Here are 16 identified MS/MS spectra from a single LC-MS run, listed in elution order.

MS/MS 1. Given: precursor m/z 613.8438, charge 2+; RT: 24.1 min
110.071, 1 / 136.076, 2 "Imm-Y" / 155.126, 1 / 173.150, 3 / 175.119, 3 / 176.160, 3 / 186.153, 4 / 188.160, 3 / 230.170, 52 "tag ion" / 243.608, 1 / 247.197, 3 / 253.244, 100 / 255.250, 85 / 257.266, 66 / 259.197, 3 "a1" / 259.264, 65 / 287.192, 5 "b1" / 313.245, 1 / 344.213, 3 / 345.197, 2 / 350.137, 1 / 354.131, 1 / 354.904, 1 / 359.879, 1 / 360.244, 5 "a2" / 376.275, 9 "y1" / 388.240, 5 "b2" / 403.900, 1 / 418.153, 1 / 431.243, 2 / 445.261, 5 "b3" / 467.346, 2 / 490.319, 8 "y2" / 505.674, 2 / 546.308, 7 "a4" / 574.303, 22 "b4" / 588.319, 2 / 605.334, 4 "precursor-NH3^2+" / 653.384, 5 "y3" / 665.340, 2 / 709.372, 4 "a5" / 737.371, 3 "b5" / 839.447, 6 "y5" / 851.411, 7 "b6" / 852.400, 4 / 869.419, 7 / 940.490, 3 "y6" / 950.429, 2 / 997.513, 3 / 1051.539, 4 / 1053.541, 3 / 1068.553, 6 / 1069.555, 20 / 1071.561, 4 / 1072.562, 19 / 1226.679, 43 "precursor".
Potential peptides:
1. (tmt)-GTGEYNK(tmt) | very likely
Elemental formula: C48[13C]8H89N11[15N]2O17 | Calculated monoisotopic mass: 1225.6708 Da | Organism: Pisum sativum

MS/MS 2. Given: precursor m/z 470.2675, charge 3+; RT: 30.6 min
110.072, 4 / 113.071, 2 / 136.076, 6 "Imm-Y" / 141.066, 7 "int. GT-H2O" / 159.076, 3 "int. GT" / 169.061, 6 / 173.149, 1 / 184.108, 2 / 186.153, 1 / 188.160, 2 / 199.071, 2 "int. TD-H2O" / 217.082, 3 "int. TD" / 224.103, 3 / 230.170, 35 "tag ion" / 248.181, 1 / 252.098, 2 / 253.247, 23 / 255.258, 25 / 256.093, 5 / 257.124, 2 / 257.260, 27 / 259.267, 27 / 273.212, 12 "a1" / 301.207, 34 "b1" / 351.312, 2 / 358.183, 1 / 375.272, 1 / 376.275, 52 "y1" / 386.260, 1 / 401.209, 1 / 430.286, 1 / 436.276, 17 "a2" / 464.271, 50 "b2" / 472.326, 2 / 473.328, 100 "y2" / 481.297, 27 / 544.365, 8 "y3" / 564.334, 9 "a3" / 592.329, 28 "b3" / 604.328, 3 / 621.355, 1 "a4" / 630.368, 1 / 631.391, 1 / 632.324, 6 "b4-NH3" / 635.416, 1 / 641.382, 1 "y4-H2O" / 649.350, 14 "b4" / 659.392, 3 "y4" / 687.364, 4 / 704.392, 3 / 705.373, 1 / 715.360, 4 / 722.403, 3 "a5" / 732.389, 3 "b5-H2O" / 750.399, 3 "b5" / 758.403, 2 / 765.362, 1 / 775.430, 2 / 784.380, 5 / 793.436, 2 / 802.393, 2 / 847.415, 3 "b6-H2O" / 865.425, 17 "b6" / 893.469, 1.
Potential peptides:
1. (tmt)-AYQGTDAPK(tmt) | near certain
Elemental formula: C57[13C]8H103N13[15N]2O19 | Calculated monoisotopic mass: 1407.7764 Da | Organism: Pisum sativum

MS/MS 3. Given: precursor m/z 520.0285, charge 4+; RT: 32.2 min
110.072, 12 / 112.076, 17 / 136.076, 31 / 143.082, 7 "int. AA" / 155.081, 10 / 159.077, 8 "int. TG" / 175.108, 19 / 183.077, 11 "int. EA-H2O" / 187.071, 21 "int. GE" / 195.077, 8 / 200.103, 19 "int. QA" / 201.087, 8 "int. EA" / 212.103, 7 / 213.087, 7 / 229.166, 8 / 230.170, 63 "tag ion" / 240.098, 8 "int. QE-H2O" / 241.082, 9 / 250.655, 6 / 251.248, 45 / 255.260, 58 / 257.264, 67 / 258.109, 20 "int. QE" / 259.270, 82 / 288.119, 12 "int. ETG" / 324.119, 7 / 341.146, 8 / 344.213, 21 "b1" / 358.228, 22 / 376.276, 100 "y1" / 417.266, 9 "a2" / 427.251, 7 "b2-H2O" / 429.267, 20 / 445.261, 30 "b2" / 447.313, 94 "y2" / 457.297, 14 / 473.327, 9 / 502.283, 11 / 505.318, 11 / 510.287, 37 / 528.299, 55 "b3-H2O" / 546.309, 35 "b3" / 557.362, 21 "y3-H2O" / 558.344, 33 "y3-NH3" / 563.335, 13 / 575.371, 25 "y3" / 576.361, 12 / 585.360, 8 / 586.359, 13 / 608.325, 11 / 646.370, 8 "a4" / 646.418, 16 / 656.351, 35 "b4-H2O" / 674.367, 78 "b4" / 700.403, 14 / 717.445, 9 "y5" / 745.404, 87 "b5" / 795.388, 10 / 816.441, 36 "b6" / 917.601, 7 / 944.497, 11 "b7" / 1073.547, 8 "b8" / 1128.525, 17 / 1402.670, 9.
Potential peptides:
1. (tmt)-NTTQAAQETGEAAQAK(tmt) | near certain
Elemental formula: C80[13C]8H147N23[15N]2O32 | Calculated monoisotopic mass: 2076.0853 Da | Organism: Pisum sativum

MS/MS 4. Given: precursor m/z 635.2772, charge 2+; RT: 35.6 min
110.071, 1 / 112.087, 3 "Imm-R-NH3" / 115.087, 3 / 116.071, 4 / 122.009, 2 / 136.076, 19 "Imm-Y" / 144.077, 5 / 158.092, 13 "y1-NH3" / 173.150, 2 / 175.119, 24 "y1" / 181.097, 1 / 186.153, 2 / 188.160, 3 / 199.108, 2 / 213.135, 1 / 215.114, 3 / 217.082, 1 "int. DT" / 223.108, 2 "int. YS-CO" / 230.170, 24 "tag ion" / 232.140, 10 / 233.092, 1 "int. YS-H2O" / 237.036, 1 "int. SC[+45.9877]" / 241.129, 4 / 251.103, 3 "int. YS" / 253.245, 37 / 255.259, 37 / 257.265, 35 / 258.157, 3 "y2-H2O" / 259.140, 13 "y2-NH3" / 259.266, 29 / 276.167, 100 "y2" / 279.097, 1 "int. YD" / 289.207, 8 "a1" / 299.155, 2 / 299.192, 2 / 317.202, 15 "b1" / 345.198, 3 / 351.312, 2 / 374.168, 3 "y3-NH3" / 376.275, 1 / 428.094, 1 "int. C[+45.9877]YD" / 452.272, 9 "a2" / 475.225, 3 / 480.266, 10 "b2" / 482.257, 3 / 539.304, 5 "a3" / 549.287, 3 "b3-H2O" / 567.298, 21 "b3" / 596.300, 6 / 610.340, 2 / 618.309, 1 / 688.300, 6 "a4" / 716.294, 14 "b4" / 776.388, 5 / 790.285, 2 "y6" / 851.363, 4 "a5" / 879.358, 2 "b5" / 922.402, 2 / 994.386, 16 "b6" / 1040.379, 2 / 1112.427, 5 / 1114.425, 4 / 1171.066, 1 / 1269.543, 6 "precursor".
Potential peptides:
1. [+229.1629]-SYSC[+45.9877]YDTR | very likely

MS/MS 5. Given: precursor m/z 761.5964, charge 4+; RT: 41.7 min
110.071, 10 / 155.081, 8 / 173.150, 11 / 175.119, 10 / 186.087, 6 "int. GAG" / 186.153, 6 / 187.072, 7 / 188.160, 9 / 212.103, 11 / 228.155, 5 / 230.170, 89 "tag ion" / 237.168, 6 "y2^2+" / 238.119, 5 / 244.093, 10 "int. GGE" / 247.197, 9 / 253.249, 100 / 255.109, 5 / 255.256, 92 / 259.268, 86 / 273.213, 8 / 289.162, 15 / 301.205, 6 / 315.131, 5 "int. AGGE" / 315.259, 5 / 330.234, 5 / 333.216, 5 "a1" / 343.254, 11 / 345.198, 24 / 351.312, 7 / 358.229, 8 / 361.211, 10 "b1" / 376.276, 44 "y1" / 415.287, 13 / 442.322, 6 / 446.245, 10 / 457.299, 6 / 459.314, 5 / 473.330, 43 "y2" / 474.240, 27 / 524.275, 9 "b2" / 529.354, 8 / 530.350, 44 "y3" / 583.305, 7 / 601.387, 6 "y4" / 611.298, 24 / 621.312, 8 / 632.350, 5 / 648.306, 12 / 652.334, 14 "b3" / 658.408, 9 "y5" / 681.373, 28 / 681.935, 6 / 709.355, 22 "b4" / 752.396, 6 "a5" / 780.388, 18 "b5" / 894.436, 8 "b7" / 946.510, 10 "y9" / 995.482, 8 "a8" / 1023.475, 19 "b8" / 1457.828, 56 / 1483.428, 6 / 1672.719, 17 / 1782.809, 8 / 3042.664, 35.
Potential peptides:
1. (tmt)-MYQGAGGEAGGAM(ox)DDDGPTAGSGSGAGPK(tmt) | very likely
Elemental formula: C118[13C]8H197N33[15N]2O48S2 | Calculated monoisotopic mass: 3042.3701 Da | Organism: Pisum sativum

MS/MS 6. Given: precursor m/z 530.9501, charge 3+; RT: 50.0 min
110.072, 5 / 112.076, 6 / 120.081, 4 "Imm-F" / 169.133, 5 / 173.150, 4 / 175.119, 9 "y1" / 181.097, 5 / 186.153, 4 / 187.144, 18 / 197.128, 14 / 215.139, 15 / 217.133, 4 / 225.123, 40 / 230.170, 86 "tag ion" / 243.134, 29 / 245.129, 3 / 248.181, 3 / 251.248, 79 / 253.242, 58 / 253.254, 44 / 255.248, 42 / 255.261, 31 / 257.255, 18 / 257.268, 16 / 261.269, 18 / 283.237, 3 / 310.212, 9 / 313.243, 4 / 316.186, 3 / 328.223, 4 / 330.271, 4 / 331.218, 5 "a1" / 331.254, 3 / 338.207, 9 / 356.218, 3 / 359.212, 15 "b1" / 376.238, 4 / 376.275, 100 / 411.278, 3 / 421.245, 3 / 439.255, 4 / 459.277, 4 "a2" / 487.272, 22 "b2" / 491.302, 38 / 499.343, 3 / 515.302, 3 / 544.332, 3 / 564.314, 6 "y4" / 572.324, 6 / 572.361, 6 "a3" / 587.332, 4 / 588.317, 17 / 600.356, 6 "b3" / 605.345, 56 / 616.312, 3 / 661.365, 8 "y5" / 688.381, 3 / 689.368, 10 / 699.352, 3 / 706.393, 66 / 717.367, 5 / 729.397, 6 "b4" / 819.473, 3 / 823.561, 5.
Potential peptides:
1. (tmt)-EQLENSPFLER | very likely
Elemental formula: C67[13C]4H112N17[15N]O23 | Calculated monoisotopic mass: 1589.8252 Da

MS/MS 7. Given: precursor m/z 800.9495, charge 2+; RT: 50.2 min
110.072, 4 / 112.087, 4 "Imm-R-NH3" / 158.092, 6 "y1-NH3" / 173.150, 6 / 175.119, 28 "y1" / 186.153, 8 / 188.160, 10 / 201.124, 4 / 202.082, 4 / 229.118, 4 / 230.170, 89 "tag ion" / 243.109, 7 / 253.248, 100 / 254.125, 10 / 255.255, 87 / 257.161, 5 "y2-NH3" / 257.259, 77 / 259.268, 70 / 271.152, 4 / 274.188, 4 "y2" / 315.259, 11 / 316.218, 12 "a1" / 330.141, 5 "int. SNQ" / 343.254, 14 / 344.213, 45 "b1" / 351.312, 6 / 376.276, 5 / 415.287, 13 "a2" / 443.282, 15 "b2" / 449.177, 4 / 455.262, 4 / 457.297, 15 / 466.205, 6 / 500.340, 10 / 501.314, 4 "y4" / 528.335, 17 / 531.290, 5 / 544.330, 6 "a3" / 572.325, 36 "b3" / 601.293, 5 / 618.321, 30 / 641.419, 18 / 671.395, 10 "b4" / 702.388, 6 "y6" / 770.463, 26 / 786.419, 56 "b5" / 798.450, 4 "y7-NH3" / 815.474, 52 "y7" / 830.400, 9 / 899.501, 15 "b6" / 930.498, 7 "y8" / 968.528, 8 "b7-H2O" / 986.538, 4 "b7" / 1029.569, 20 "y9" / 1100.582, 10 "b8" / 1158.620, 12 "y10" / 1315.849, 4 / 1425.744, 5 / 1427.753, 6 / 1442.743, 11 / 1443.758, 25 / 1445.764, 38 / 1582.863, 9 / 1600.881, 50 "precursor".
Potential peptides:
1. (tmt)-NVEVDLSNQVVR | near certain
Elemental formula: C65[13C]4H118N19[15N]O23 | Calculated monoisotopic mass: 1599.8783 Da | Organism: Pisum sativum

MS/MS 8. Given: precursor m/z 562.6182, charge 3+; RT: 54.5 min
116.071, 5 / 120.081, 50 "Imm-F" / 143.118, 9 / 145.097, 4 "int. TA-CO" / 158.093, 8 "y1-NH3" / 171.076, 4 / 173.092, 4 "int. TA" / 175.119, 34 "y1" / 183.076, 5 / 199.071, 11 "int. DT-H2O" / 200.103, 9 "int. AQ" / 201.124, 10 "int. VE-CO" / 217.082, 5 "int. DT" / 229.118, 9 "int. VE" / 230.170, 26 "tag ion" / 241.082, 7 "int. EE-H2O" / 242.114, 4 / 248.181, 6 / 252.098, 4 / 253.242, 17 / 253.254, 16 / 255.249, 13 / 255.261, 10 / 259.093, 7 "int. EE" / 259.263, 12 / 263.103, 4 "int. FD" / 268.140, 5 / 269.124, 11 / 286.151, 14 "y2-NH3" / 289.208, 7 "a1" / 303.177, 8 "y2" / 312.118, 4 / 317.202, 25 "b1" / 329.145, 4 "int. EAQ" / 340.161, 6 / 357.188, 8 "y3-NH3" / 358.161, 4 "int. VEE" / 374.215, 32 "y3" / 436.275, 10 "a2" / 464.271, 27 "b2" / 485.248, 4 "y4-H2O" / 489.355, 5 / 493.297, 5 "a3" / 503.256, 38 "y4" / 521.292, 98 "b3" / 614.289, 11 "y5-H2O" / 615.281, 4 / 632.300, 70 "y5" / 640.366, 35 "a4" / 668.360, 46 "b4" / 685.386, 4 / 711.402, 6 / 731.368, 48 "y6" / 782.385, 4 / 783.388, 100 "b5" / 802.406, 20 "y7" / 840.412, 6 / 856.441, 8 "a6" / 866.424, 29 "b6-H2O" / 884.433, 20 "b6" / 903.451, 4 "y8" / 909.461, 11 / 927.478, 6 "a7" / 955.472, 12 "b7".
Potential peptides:
1. (tmt)-SFGFDTAVEEAQR | near certain
Elemental formula: C71[13C]4H113N18[15N]O25 | Calculated monoisotopic mass: 1684.8260 Da

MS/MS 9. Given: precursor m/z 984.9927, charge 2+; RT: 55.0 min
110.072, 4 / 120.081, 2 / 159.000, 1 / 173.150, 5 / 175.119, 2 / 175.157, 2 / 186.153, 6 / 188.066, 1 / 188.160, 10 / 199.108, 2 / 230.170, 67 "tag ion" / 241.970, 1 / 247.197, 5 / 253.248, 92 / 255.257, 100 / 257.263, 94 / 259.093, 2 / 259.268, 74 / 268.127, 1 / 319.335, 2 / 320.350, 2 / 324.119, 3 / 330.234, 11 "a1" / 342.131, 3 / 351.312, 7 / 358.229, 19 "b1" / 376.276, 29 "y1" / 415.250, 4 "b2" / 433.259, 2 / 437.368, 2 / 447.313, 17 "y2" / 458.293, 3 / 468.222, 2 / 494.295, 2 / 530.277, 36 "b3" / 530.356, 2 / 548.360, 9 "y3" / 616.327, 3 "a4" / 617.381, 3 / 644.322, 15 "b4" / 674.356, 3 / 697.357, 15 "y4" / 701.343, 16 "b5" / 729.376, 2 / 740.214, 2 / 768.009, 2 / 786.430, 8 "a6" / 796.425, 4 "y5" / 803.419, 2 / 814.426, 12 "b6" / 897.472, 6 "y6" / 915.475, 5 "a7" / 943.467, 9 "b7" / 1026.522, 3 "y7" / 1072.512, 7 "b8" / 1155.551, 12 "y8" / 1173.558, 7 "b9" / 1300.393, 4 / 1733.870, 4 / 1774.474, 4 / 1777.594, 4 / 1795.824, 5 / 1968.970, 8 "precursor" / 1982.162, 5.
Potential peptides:
1. [+229.1629]-QGDNGLEETVC[+45.9877]TAK[+229.1629] | very likely

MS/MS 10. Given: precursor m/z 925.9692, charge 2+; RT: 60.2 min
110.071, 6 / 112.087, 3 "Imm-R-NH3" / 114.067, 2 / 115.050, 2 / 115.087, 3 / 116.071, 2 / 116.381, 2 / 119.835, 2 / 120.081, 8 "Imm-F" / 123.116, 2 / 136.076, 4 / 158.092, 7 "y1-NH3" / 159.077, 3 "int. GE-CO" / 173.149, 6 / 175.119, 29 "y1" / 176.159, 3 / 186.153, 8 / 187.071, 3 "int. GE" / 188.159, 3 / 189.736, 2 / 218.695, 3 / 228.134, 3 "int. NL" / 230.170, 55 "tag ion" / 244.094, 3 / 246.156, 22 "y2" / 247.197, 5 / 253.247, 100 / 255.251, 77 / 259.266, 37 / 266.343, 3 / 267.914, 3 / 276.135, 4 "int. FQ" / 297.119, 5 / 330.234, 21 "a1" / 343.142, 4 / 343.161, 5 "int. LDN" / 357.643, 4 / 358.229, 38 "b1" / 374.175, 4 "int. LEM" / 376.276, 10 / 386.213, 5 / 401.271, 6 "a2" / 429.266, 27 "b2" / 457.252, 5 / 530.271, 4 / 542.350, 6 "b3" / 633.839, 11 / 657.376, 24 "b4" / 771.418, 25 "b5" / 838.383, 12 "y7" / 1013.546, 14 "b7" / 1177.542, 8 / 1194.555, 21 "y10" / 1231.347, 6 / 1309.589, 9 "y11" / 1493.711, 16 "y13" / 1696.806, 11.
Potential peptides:
1. (tmt)-QALDNLEMFQGEAR | near certain
Elemental formula: C76[13C]4H128N21[15N]O26S | Calculated monoisotopic mass: 1849.9195 Da

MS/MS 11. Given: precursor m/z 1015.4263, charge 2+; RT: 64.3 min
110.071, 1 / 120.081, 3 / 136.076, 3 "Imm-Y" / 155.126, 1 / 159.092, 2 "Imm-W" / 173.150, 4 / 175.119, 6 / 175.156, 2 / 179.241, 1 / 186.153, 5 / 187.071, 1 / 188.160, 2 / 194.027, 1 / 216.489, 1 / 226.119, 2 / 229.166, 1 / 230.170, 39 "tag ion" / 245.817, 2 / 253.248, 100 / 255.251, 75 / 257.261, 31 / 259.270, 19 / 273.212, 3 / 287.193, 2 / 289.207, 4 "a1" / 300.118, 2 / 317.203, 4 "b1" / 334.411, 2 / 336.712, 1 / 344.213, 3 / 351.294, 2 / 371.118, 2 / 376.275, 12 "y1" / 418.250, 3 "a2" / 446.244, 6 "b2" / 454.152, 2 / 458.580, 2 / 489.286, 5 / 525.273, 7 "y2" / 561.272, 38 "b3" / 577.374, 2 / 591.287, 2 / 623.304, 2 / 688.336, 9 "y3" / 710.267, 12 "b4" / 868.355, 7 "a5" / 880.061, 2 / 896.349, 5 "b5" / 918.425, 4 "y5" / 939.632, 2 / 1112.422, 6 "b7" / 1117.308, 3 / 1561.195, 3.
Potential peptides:
1. [+229.1629]-SEDC[+45.9877]WTDTEYC[+45.9877]K[+229.1629] | very likely
Organism: Pisum sativum

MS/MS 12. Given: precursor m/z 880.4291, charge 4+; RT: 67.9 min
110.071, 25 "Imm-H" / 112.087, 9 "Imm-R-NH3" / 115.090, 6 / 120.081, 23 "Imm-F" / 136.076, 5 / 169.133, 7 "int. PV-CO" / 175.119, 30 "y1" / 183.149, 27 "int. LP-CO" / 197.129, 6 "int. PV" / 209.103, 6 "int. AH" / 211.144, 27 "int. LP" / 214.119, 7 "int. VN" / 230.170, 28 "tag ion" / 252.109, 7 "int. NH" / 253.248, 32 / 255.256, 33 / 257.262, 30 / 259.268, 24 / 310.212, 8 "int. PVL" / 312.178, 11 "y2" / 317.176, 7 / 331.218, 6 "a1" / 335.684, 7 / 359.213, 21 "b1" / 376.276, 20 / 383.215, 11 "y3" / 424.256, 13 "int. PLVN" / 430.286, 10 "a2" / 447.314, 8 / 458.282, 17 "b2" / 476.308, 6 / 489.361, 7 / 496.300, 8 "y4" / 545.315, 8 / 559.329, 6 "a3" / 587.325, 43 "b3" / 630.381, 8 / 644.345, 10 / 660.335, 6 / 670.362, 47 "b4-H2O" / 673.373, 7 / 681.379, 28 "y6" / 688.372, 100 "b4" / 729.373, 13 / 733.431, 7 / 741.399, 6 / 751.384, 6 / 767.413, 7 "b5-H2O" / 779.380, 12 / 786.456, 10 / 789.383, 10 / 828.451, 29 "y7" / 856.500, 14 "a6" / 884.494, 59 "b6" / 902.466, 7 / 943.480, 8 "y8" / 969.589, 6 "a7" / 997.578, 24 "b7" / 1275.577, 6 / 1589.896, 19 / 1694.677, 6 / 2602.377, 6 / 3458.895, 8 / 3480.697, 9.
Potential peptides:
1. (tmt)-EVETPVLPLVNVNHEDDDSEDDFGQLAHR | very likely
Elemental formula: C148[13C]4H233N40[15N]O55 | Calculated monoisotopic mass: 3517.6800 Da | Organism: Pisum sativum

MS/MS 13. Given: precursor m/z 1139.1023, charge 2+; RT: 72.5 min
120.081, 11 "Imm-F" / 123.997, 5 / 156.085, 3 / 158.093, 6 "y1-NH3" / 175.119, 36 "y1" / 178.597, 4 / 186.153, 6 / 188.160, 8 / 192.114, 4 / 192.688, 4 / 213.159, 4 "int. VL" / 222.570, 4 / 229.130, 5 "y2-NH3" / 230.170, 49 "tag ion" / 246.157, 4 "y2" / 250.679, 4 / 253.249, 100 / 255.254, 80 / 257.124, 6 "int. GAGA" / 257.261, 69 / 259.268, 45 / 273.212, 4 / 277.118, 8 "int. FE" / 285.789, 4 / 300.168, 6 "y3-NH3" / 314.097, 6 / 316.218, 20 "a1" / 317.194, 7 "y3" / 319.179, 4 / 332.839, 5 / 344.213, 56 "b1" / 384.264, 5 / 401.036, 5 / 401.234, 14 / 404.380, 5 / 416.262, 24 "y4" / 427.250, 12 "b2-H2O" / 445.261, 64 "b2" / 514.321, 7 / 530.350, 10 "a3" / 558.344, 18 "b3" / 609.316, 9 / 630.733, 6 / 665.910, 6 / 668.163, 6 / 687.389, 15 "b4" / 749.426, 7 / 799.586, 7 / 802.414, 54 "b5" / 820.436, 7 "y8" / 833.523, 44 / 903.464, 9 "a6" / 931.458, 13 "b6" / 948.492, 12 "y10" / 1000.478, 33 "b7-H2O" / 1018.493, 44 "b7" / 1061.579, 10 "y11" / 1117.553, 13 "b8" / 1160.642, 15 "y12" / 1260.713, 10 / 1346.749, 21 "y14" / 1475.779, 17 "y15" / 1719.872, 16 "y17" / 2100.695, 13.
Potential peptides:
1. (tmt)-NTIEDESVVLGAGAFEVAAR | near certain
Elemental formula: C96[13C]4H162N25[15N]O34 | Calculated monoisotopic mass: 2276.1851 Da | Organism: Pisum sativum

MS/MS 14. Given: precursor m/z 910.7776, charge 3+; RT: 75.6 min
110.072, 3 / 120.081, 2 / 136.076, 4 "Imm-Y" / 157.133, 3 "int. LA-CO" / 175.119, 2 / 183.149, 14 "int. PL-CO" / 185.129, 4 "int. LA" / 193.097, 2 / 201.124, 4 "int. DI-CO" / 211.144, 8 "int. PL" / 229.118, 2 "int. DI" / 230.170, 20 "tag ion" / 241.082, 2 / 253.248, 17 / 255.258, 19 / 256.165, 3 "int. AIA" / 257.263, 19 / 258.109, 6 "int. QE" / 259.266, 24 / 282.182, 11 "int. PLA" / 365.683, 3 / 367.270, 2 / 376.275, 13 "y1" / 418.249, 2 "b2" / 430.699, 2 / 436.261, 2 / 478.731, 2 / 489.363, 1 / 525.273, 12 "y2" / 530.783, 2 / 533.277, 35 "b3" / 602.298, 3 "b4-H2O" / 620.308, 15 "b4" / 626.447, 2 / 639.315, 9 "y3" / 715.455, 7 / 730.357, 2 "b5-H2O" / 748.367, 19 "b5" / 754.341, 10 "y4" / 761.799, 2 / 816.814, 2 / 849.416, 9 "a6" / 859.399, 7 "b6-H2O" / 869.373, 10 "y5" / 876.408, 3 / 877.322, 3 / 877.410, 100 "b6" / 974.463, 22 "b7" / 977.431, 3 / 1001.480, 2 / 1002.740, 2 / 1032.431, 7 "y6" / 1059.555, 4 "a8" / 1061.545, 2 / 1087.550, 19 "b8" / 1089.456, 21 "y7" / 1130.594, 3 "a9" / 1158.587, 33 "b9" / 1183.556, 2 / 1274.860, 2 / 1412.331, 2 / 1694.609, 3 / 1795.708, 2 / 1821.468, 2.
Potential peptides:
1. [+229.1629]-TSDSQEPLAIAADIGYDDNC[+45.9877]K[+229.1629] | very likely
Organism: Pisum sativum

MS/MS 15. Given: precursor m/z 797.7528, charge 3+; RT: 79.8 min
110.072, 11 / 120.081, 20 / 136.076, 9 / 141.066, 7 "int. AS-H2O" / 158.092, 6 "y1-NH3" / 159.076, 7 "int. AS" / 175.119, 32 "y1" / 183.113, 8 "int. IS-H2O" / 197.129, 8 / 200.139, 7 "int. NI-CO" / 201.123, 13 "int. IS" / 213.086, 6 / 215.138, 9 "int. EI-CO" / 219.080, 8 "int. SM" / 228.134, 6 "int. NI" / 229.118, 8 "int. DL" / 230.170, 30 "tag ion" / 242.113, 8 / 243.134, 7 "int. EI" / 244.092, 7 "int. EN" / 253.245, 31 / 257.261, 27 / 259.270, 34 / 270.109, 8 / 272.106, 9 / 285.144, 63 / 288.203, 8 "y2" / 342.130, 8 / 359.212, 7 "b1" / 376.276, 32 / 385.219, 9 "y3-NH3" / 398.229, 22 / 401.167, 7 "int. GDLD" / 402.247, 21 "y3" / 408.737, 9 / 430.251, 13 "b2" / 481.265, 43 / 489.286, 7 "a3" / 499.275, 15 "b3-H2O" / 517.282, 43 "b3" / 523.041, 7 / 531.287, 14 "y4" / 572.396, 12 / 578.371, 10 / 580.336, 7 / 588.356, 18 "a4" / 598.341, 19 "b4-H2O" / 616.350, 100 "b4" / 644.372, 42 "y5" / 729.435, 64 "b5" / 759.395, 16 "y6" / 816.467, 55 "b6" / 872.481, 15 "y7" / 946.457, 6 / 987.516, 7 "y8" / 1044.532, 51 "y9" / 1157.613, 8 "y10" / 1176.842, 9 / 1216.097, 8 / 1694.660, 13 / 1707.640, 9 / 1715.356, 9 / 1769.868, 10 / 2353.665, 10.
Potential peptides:
1. (tmt)-EASVISMGTEIGDLDLENIR | very likely
Elemental formula: C98[13C]4H172N25[15N]O37S | Calculated monoisotopic mass: 2390.2202 Da | Organism: Pisum sativum

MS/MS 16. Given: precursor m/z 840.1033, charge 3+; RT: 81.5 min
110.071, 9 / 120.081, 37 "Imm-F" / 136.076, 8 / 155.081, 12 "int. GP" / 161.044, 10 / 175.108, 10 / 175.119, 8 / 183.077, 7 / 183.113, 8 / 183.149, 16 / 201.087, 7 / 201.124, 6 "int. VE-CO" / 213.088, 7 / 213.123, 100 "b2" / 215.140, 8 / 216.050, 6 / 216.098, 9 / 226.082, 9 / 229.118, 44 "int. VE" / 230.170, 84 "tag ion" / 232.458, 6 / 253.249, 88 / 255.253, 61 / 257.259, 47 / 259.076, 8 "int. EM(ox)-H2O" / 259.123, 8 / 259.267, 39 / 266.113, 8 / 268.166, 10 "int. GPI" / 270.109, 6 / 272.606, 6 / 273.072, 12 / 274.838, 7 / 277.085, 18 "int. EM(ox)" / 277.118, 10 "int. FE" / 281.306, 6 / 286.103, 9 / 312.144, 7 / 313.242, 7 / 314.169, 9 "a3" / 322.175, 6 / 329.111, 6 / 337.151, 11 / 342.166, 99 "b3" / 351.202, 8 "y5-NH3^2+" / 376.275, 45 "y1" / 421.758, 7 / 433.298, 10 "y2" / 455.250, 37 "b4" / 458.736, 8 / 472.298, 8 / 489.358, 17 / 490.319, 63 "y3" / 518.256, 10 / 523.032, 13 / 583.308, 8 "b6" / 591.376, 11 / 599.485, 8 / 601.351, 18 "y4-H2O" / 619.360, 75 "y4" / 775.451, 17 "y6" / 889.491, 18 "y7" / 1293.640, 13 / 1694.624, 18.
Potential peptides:
1. (ac)-AVEIAGFEM(ox)VQGPIENGVEGGK(tmt) | very likely
Elemental formula: C107[13C]4H177N26[15N]O37S | Calculated monoisotopic mass: 2517.2624 Da | Organism: Pisum sativum

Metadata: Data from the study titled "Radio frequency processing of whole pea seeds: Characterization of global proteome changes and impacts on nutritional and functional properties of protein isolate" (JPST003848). The sample analysed here came from Lathyrus oleraceus subsp. oleraceus. Recorded for this sample: material: seed protein isolate. Enzyme used for proteolysis: trypsin. The data come from Q Exactive.